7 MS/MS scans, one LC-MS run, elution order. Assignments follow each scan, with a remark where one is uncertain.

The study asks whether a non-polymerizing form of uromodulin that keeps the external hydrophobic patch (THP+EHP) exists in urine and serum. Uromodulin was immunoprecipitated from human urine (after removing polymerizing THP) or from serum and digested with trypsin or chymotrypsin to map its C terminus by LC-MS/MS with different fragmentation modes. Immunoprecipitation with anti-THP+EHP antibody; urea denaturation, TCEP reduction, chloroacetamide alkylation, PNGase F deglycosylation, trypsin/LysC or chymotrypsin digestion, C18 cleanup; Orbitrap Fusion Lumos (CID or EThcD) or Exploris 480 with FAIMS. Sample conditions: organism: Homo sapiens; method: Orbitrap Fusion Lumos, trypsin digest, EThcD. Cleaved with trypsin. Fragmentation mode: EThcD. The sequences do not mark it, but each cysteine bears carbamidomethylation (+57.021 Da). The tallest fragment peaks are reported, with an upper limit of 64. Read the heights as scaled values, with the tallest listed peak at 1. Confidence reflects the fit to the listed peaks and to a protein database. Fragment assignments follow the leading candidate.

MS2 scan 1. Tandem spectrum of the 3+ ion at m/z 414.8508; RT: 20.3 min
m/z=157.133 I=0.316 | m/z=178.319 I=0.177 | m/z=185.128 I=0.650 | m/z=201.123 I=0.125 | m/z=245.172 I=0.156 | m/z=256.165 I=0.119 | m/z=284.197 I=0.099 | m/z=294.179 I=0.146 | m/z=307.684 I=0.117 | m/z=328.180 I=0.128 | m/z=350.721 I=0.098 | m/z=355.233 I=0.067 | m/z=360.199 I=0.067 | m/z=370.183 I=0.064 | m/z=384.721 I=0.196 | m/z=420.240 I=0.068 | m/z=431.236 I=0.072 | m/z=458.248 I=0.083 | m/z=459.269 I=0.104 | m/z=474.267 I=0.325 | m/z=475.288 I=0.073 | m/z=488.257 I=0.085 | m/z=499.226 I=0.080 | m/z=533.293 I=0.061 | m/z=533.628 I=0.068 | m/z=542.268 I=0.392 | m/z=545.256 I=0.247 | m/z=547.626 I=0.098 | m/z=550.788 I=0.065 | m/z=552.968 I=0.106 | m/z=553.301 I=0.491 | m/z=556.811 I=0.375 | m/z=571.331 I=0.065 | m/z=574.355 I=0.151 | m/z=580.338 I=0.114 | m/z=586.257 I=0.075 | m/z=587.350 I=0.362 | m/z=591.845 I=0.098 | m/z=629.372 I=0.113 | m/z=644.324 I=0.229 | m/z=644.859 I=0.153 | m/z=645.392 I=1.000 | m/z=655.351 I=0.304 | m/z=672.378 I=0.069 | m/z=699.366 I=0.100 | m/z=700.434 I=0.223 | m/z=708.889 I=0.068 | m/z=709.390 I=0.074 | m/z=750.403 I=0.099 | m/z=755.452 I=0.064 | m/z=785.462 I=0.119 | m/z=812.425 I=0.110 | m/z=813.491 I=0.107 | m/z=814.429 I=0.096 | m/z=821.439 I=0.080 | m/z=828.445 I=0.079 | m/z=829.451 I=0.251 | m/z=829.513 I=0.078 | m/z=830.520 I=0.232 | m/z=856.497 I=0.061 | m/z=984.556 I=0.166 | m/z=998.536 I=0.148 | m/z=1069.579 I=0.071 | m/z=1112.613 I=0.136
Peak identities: no assignments
Best hit: not identified
Neutral mass: 1241.531 Da
Seems to contain ions of: RADAGAILAQQK (3+, m/z 414.57): 474.267 = y4, 542.268 = b6, 587.350 = y5, 655.351 = b7, 700.434 = y6

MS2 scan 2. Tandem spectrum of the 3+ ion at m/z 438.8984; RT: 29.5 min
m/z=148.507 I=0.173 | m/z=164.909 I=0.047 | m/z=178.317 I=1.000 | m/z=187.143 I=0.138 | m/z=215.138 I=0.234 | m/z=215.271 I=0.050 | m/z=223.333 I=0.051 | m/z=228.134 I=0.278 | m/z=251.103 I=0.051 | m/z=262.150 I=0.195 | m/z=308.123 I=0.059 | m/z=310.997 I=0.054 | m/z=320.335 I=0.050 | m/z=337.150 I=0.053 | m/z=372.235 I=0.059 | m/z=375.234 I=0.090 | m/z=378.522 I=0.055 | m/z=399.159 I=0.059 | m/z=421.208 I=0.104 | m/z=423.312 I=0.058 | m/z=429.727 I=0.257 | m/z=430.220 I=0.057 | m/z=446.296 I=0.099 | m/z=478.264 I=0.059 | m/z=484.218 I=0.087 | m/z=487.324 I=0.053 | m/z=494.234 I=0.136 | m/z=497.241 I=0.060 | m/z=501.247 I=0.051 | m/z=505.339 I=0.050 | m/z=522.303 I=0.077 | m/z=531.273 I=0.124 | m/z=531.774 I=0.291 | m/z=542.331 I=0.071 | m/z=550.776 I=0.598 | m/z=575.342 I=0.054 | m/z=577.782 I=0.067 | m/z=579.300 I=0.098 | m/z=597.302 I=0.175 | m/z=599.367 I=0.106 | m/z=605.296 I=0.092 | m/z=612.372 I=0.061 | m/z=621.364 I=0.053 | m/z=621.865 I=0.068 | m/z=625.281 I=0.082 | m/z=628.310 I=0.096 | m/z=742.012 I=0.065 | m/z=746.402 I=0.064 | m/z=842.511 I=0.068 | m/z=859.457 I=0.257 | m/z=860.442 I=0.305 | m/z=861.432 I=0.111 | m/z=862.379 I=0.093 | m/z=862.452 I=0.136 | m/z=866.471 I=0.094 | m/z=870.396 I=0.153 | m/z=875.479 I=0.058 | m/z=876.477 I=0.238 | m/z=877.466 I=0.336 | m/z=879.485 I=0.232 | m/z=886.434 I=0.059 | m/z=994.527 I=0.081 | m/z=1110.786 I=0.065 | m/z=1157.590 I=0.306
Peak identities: 494.234 = y8 2+, 550.776 = y9 2+ +L, 870.396 = z7, 215.138 = b2 +TL, 446.296 = c4, 575.342 = c5 +E, 866.471 = c8 +GHP, 994.527 = c9 +Q, 1157.590 = c10 +Y, 579.300 = c10 2+, 187.143 = a2
Best hit: TLLTEGHPQYR
Assignment confidence: 90%
Intensity explained: 23%
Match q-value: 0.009
Neutral mass: 1313.673 Da

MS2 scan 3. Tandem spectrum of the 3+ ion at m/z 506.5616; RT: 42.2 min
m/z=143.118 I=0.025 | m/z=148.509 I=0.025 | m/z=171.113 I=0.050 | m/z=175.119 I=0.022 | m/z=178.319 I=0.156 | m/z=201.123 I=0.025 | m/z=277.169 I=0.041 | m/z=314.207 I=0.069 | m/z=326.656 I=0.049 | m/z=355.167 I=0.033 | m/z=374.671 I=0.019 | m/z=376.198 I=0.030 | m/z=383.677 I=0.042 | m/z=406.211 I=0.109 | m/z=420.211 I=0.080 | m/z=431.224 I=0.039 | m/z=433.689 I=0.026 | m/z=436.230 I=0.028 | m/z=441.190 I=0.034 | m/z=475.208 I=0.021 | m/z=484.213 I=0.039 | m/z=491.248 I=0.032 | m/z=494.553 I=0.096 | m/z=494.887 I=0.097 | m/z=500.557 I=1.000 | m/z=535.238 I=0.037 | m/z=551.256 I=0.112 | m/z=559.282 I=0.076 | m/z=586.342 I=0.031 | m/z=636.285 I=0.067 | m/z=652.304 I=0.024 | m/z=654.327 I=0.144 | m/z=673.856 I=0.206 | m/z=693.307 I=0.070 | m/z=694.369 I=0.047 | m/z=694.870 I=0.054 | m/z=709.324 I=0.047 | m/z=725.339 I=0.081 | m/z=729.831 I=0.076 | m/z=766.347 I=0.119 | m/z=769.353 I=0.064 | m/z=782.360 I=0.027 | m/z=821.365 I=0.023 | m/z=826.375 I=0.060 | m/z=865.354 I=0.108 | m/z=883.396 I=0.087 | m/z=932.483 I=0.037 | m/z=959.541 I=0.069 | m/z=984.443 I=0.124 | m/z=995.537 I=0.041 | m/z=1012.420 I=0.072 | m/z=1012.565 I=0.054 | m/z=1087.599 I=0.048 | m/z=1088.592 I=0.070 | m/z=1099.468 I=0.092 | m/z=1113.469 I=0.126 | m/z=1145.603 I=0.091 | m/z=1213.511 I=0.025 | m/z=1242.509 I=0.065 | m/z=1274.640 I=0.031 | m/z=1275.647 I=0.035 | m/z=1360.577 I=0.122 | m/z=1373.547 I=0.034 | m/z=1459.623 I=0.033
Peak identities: no assignments
Best hit: unidentified
Neutral mass: 1516.663 Da

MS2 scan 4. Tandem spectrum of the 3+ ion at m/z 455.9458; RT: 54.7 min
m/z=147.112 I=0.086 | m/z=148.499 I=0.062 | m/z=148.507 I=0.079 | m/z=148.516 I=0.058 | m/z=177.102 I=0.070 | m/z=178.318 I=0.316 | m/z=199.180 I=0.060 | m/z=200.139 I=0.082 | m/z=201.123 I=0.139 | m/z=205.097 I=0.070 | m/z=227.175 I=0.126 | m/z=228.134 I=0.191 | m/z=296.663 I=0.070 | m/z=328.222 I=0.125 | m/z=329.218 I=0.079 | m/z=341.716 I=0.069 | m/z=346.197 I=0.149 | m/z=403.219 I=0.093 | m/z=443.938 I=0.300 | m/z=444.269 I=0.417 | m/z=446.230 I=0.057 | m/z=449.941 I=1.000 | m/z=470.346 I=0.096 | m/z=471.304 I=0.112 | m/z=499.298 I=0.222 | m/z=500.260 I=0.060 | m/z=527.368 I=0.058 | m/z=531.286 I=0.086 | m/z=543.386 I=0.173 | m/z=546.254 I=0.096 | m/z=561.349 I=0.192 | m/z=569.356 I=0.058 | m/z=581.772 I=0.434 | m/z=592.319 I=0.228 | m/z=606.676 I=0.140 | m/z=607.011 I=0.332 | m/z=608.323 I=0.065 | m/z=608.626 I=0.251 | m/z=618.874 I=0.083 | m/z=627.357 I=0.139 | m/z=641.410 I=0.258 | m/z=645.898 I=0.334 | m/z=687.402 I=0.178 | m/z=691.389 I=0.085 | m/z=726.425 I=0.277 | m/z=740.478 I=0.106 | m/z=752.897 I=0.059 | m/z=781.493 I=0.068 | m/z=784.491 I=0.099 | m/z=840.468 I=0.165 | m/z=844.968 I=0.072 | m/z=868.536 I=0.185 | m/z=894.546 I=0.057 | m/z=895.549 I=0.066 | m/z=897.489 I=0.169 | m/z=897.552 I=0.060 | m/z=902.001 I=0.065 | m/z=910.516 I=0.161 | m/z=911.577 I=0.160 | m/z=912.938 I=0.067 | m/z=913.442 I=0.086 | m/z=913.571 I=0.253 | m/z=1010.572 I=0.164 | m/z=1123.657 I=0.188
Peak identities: no assignments
Best hit: not identified
Neutral mass: 1364.816 Da

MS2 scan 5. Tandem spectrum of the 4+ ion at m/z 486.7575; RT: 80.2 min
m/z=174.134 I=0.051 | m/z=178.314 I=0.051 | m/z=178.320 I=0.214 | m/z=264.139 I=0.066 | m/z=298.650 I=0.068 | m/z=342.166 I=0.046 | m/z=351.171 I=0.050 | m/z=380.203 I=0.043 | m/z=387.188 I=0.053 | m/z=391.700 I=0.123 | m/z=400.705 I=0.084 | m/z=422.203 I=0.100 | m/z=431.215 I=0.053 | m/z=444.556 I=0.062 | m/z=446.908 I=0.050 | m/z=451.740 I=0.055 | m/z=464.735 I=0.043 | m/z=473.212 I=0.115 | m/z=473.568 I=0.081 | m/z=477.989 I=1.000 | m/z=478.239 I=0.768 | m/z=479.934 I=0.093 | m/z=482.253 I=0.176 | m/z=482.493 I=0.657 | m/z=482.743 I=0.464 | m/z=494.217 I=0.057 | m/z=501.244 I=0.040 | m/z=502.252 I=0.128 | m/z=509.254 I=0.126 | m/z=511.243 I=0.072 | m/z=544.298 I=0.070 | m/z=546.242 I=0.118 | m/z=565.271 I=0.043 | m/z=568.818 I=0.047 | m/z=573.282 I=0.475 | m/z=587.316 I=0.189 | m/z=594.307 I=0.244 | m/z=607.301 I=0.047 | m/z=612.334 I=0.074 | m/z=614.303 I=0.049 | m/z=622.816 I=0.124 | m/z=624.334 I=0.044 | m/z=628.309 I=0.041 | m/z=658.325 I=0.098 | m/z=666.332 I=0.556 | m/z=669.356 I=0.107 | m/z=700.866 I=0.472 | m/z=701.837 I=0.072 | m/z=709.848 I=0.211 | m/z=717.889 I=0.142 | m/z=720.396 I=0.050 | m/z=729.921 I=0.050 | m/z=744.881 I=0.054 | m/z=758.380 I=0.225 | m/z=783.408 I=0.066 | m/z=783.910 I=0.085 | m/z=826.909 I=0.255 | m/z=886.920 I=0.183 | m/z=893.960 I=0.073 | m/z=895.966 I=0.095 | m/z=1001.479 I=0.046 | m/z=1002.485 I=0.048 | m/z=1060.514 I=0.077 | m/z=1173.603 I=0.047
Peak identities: 568.818 = y9 2+, 612.334 = y10 2+ +S, 669.356 = y11 2+ +N, 717.889 = z12 2+, 783.408 = z13 2+ +M, 895.966 = z15 2+ +QP, 494.217 = b4, 607.301 = b5 +I, 380.203 = c3 +HQP, 511.243 = c4 +M, 893.960 = c15 2+, 658.325 = b12-H2O 2+, 482.253 = parent-H2O 4+, 783.910 = z13 2+ 13C
Best hit: HQPMINSGQLNLHLWR
Assignment confidence: 80%
Competing matches: another sequence or form - 20%
Neutral mass: 1943.001 Da

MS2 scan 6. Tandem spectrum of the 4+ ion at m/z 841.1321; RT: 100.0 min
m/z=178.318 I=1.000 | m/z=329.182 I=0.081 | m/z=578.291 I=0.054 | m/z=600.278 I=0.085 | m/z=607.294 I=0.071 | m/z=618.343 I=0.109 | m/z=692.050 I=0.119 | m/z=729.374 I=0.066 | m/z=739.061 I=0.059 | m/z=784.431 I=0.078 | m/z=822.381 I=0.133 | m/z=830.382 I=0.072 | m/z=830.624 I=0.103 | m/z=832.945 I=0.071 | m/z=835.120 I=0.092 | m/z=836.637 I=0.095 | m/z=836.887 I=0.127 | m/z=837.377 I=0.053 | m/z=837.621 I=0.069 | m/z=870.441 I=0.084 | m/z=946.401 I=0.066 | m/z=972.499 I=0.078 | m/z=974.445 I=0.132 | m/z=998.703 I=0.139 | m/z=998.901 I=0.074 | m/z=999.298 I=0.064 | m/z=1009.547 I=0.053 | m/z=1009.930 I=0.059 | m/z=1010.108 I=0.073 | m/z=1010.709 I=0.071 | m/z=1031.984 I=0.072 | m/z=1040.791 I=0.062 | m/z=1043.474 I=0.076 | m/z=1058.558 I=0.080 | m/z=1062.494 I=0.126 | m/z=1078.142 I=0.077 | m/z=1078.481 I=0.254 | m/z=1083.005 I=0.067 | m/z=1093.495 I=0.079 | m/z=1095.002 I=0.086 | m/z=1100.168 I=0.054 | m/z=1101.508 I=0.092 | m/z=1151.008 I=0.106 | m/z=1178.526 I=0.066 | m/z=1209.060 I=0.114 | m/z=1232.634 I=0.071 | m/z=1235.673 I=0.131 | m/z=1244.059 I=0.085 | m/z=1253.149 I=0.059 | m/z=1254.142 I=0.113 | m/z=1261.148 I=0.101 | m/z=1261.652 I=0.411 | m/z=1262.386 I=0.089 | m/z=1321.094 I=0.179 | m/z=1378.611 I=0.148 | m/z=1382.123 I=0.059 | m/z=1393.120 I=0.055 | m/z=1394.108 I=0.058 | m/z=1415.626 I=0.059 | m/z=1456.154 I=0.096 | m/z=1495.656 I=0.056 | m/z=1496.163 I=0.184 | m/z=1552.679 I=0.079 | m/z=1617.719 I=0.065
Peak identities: no assignments
Best hit: none found
Neutral mass: 3360.499 Da

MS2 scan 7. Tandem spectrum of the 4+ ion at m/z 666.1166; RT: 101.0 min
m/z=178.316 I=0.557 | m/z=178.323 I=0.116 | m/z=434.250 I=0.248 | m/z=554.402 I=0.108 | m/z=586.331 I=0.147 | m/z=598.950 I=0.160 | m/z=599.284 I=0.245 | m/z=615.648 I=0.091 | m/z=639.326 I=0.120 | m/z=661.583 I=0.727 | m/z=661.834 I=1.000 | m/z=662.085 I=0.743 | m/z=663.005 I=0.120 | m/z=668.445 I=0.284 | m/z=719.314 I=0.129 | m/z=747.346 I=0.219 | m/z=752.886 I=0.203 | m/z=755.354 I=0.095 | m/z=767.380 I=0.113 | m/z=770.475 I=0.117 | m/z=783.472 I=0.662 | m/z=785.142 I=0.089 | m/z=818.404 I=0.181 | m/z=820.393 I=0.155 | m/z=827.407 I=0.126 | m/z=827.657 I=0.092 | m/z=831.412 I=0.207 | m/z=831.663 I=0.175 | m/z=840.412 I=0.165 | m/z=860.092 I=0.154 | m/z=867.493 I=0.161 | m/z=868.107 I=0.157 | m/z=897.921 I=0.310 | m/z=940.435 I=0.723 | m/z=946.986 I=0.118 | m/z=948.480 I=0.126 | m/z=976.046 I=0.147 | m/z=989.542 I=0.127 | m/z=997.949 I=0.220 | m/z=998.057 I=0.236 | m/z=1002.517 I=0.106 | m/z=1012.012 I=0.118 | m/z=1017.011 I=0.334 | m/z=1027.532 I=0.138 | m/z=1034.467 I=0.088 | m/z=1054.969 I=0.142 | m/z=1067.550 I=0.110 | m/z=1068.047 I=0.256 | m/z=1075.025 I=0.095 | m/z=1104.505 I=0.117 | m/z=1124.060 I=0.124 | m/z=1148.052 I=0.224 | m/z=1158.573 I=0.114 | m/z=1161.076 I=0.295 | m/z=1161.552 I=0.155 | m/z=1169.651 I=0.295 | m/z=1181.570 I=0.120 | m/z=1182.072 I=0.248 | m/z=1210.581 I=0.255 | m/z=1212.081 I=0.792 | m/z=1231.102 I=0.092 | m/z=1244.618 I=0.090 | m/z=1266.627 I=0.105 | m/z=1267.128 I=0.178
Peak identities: no assignments
Best hit: no reliable match
Neutral mass: 2660.437 Da